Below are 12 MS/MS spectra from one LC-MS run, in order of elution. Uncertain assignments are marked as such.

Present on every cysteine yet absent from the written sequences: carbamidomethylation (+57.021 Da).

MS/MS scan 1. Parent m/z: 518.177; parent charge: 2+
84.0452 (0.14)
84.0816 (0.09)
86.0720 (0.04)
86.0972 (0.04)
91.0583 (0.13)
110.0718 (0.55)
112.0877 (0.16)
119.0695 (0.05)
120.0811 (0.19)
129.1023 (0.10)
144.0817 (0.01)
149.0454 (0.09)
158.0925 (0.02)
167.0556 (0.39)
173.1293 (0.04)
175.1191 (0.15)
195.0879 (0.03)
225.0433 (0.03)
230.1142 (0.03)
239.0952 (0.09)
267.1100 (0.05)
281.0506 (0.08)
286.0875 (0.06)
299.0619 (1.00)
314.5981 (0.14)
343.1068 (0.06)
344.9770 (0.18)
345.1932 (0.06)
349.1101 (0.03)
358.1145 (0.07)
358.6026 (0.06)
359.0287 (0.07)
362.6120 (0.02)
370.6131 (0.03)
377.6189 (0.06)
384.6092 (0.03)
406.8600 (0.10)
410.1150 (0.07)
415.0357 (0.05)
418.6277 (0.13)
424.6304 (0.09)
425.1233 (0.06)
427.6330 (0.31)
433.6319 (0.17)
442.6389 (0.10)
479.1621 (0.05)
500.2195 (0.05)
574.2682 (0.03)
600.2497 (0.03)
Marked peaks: -
Interpretation: no confident match

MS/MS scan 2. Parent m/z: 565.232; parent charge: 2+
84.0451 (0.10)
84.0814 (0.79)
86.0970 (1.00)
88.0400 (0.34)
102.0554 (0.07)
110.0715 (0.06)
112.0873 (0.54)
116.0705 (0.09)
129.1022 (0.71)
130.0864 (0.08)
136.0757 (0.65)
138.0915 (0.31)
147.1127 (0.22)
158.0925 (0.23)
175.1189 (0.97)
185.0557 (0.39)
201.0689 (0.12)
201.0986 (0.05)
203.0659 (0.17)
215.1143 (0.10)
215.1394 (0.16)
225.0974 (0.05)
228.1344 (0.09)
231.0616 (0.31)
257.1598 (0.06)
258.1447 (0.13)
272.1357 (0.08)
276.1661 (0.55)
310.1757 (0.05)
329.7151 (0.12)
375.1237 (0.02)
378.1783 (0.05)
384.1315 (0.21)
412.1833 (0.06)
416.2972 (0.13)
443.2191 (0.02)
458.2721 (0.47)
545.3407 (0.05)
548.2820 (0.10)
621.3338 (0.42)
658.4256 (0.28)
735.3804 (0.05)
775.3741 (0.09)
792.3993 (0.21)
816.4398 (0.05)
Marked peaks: -
Interpretation: unknown

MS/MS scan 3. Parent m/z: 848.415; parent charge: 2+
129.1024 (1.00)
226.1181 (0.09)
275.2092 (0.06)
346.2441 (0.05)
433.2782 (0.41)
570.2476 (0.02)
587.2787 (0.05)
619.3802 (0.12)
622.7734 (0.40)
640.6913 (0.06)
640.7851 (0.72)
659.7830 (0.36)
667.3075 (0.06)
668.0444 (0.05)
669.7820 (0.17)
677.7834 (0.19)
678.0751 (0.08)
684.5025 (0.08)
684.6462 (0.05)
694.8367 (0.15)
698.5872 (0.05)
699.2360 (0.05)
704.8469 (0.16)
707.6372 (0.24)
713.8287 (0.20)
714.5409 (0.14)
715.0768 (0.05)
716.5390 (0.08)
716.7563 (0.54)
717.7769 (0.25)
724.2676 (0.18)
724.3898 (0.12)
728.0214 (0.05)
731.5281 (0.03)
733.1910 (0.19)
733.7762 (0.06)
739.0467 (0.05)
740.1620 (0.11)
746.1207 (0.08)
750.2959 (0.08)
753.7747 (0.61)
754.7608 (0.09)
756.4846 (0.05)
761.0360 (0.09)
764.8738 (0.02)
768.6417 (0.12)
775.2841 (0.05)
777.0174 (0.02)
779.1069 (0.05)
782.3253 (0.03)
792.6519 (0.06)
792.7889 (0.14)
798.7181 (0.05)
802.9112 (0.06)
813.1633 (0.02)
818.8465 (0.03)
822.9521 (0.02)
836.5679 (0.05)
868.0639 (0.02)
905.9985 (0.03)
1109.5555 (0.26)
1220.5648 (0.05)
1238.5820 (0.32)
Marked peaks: 275.2092 y2+ +KK, 346.2441 y3+ +A, 433.2782 y4+ +S, 619.3802 y6+ +SV, 1109.5555 y10+, 1238.5820 y11+ +E, 587.2787 b6+, 129.1024 y1-H2O+, 570.2476 b6-NH3+
Interpretation: AGSNKETEMESVSAKK
Match confidence: fairly high
Competing matches: nothing close
Mods: none
Order taken from the database: A1-K5, T7-E10, S11-V12

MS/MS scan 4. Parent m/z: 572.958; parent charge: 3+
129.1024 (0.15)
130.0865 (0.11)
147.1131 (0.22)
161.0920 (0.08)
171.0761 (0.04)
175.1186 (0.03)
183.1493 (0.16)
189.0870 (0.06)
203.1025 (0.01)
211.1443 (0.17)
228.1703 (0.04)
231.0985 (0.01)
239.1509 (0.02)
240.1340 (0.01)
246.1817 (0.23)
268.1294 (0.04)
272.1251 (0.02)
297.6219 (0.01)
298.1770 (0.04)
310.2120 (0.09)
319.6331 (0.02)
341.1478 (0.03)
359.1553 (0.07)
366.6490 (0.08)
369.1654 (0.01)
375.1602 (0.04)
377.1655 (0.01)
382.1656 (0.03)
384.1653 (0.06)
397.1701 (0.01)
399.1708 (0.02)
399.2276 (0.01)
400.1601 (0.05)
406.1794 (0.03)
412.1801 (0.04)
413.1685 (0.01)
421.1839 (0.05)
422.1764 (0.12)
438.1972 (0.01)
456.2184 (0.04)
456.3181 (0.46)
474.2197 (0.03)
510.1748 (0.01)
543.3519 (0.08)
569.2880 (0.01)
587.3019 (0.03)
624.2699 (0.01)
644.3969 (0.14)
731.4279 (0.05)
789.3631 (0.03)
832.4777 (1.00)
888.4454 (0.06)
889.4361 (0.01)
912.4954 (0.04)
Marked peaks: -
Interpretation: unassigned

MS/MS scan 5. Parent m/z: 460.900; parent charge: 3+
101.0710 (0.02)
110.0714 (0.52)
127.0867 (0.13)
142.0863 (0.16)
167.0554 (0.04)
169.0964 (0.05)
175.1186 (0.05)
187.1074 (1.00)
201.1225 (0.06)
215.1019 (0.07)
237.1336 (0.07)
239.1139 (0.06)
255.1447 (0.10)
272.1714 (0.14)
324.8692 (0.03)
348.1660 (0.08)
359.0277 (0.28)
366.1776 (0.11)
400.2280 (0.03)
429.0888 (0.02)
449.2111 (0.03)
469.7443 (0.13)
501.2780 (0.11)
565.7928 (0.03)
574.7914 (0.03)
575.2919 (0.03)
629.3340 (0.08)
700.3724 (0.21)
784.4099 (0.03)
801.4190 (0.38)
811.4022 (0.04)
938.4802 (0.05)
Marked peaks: -
Interpretation: no reliable match

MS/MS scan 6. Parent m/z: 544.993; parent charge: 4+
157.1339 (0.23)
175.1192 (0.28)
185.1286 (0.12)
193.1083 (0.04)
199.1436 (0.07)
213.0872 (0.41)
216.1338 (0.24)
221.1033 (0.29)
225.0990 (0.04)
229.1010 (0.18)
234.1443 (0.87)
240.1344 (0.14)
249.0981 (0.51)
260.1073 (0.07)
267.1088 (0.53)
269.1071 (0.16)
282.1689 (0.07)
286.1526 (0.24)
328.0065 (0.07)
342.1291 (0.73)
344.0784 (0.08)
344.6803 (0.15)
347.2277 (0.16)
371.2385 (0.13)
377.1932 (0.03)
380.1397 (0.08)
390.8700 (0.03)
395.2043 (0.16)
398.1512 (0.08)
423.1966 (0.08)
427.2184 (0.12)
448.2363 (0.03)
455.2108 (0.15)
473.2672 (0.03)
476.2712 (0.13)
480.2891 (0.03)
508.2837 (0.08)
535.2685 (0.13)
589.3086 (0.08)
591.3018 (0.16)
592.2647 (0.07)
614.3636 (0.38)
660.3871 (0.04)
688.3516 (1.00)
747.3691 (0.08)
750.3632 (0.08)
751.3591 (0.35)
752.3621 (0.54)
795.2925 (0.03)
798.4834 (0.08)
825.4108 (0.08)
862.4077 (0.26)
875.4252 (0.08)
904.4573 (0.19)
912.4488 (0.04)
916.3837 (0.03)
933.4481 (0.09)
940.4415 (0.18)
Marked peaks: 234.1443 y2+ +SK, 347.2277 y3+ +I, 476.2712 y4+ +E, 591.3018 y5+ +D, 688.3516 y6+ +P, 344.6803 y6++, 825.4108 y7+ +H, 940.4415 y8+ +D, 508.2837 b4+, 216.1338 y2-H2O+, 750.3632 b6-NH3+, 912.4488 b7-H2O+, 342.1291 internal PDE, 377.1932 internal KEH-H2O, 380.1397 internal EHM-H2O, 395.2043 internal KEH, 398.1512 internal EHM, 455.2108 internal PDEI
Interpretation: LKEHMQYCM(ox)DHPDEISK
Match confidence: medium
Competing matches: LKEHM(ox)QYCMDHPDEISK (very low)

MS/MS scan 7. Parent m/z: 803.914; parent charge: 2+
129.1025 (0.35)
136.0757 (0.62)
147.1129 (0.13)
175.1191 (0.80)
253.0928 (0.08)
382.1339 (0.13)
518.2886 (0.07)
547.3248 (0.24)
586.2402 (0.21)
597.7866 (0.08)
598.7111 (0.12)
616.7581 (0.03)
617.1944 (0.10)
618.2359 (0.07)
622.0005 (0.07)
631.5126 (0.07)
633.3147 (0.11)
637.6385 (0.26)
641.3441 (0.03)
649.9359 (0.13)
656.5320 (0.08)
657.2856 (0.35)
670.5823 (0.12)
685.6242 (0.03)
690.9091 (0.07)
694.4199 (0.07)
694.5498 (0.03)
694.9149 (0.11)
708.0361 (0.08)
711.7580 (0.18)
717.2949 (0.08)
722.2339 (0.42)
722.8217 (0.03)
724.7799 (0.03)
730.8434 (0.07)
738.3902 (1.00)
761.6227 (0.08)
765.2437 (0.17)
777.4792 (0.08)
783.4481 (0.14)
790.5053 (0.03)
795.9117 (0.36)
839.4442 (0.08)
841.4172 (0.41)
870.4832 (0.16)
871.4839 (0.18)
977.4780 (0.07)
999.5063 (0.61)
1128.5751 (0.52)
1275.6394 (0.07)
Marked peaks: 175.1191 y1+ +R, 547.3248 y5+, 783.4481 y7+ +HV, 870.4832 y8+ +S, 999.5063 y9+ +E, 1128.5751 y10+ +E, 633.3147 y11++ +H, 382.1339 internal DHE
Interpretation: LLDHEESHVTTAVR
Match confidence: fairly high
Competing matches: nothing close
Mods: none
Order taken from the database: L1-D3, H8-V9, T10-V13

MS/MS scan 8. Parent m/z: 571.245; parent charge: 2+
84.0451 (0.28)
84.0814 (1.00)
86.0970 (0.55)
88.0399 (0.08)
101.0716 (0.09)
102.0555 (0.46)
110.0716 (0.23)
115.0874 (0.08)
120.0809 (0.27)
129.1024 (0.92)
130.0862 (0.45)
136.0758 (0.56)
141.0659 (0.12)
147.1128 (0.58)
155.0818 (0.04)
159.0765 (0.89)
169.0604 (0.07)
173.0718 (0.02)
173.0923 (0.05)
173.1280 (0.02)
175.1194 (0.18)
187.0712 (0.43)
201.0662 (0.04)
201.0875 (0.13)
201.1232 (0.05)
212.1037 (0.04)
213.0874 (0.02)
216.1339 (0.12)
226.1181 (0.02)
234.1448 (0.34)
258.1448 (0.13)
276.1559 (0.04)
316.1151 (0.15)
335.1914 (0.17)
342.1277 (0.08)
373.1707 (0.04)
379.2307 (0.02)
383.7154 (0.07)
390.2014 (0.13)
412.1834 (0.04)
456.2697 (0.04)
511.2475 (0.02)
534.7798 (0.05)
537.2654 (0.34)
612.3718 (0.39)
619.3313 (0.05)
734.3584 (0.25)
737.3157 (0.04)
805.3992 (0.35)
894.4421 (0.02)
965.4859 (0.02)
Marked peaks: -
Interpretation: no peptide assigned

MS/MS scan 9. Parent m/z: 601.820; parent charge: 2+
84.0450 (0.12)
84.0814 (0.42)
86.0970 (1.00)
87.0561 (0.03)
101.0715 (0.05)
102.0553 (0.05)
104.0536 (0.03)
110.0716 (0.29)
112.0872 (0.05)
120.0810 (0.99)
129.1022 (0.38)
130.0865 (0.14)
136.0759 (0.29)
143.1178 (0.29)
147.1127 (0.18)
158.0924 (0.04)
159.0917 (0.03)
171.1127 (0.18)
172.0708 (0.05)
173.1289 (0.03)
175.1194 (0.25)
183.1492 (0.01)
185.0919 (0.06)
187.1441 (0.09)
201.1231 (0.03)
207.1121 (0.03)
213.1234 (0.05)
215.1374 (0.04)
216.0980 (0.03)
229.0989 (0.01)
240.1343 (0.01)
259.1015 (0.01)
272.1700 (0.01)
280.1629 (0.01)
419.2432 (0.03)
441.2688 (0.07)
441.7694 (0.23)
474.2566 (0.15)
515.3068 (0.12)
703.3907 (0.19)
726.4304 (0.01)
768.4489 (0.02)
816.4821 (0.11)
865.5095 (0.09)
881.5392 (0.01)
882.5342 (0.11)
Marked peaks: 175.1194 y1+ +R, 419.2432 y3+ +LM, 703.3907 y6+ +GQV, 816.4821 y7+ +L, 172.0708 b2+ +GN, 259.1015 b3+ +S, 158.0924 y1-NH3+, 84.0450 Q-NH3 immonium, 86.0970 L/I immonium, 87.0561 N immonium, 101.0715 Q immonium, 104.0536 M immonium, 112.0872 R-NH3 immonium
Interpretation: GNSQLGQVLMR
Match confidence: medium
Competing matches: nothing close

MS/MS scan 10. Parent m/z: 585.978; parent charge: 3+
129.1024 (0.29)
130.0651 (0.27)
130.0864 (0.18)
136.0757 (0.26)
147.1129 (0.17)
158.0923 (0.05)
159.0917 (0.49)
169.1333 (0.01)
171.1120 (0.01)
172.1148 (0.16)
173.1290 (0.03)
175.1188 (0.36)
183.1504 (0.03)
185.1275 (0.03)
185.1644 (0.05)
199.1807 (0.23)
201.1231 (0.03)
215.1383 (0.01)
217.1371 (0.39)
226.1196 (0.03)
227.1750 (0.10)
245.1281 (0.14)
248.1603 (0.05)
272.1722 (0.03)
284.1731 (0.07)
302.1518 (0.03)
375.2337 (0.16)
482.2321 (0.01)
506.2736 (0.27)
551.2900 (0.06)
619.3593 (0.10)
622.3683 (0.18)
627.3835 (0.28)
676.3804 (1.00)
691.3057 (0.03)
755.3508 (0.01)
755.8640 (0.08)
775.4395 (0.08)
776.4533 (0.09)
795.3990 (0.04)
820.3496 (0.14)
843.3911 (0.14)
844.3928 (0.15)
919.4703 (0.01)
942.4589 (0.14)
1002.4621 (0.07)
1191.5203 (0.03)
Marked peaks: 175.1188 y1+ +R, 375.2337 y3+ +LS, 506.2736 y4+ +M, 619.3593 y5+ +L, 676.3804 y6+ +G, 775.4395 y7+ +V, 482.2321 b4+, 795.3990 b7+ +IAE, 158.0923 y1-NH3+, 171.1120 internal GL, 173.1290 internal LS-CO, 185.1275 internal IA, 201.1231 internal LS, 302.1518 internal GLM, 159.0917 W immonium
Interpretation: EKSHIAEWVGLMLSR
Match confidence: high
Competing matches: nothing close
Mods: none
Taxon: Arabidopsis thaliana
Order taken from the database: E1-H4, I5-E7, L13-S14

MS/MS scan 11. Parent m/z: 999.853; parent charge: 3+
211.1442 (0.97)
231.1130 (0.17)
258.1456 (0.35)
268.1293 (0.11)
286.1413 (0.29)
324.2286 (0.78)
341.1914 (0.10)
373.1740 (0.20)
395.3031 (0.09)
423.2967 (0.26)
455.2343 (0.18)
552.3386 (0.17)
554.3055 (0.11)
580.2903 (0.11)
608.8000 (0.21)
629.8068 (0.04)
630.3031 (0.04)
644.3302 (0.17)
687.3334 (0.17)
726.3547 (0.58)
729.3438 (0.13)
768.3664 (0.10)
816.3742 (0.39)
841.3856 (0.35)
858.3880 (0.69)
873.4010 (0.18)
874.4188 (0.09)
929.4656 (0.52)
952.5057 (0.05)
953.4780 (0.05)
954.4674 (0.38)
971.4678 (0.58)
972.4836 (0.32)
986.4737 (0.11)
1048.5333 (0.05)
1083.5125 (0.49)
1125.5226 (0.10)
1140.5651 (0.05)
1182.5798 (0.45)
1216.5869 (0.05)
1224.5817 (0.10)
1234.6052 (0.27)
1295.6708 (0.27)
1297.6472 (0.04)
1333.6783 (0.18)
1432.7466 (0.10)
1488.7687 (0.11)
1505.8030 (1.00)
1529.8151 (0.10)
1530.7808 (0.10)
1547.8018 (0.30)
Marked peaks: -
Interpretation: unidentified

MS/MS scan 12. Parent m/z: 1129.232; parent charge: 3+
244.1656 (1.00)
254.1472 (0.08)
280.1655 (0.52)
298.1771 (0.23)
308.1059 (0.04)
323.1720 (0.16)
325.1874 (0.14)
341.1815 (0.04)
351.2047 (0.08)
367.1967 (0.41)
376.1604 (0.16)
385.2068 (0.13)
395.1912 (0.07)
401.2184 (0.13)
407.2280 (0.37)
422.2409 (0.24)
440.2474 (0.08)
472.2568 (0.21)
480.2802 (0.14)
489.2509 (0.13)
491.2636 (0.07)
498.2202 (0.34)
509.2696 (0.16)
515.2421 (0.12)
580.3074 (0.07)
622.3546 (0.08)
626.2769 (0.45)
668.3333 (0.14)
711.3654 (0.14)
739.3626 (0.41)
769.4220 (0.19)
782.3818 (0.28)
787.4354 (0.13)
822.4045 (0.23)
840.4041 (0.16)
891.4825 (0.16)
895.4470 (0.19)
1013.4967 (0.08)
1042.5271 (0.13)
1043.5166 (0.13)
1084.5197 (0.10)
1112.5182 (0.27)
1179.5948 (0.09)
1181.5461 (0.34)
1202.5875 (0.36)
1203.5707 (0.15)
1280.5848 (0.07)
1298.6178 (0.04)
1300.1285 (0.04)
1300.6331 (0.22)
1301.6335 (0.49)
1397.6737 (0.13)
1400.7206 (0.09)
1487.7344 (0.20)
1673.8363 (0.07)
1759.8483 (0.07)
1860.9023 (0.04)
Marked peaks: -
Interpretation: no confident match

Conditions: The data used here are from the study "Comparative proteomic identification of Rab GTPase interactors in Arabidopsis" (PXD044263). The specimen is from Arabidopsis thaliana. The study sought candidate interactors of post-Golgi Rab GTPases in Arabidopsis roots. GFP-tagged RAB-A5c, RAB-A2a and RAB-G3f were pulled down with anti-GFP beads from crosslinked microsomes, with untagged wild-type Col-0 plants as control, about three replicates per line. Interactor lists were ranked by comparing the proteomes. Sample conditions: strain: Col-0; material: roots; treatment: naphthyl acetic acid; dose: 5 µM; time: 3 days after treatment (17 days growth); medium: 0.3x Murashige and Skoog, 1% sucrose, liquid; extract: anti-GFP co-immunoprecipitation of crosslinked microsomes. Peptides were produced with trypsin as the protease. These spectra were measured on Q Exactive.